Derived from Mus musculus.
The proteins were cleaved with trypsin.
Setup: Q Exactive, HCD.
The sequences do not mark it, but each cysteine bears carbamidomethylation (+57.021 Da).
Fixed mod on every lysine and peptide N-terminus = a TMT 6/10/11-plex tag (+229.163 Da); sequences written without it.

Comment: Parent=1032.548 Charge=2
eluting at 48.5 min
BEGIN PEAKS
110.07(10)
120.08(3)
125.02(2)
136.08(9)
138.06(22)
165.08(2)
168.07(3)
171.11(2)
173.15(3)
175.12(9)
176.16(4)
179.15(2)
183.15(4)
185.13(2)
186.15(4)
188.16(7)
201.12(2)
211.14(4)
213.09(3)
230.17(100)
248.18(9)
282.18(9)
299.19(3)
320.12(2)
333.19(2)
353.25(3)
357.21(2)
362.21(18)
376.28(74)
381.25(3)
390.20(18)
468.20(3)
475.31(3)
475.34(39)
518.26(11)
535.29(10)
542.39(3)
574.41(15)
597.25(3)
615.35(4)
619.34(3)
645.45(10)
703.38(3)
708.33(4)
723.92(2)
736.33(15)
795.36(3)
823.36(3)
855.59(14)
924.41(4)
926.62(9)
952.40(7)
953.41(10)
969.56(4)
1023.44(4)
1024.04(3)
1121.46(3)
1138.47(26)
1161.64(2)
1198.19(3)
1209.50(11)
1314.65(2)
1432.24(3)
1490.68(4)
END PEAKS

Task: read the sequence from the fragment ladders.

Precursor: m/z 1032.548; charge: 2+; neutral mass: 2063.081 Da.

Reading the y ions from the C-terminus, with water plus a proton (19.018) as the start:
y1 376.28: +357.26 = K(+229.16)
y2 475.34: +99.06 = V
y3 574.41: +99.07 = V
y4 645.45: +71.04 = A
y6 855.59: +210.14 = perhaps L/I + P (order unknown)
y7 926.62: +71.03 = A
Gap between the last y ion and the whole peptide (MH+): 1137.47 = a gap of unknown composition

The b series goes from the N-terminus, and its starting value is a proton (1.007):
b1 390.20: +389.19 = C(+57.02) with the terminal +229.16
b2 518.26: +128.06 = Q
b ion 736.33: +218.07 = perhaps A + M(+15.99), or M + S (order unknown)
b ion 823.36: +87.03 = S
b ion 952.40: +129.04 = E
b ion 1023.44: +71.04 = A
b ion 1138.47: +115.03 = D
b ion 1209.50: +71.03 = A
b ion 1490.68: +281.18 = a gap of unknown composition
Step from the final b ion to the whole peptide (MH+ - H2O): 555.40 = a gap of unknown composition

That gives CQ[gap 218.07]SEADA[gap 210.14]AVVK; these steps do not settle the rest.

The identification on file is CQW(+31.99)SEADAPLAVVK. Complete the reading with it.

W(+31.99) accounts for the 218.07 gap (calc. 218.069).
PL accounts for the 210.14 gap (calc. 210.137).
The whole peptide comes to 2063.076 Da, against 2063.081 measured.

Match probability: 0.90
Fragment ions:
cleaved tag 230.17
y1+ 376.28
y2+ 475.34
b7+ 1138.47
b1+ 390.20
a1+ 362.21
y3+ 574.41
b3+ 736.33
y6+ 855.59
b8+ 1209.50
b2+ 518.26
y4+ 645.45
y7+ 926.62
internal APL 282.18
b5+ 952.40
internal PL-CO 183.15
internal PL 211.14
b6+ 1023.44
a5+ 924.41
a3+ 708.33
b11+ 1490.68
b4+ 823.36
internal PLAV 381.25
a4+ 795.36
internal AV 171.11
internal LA 185.13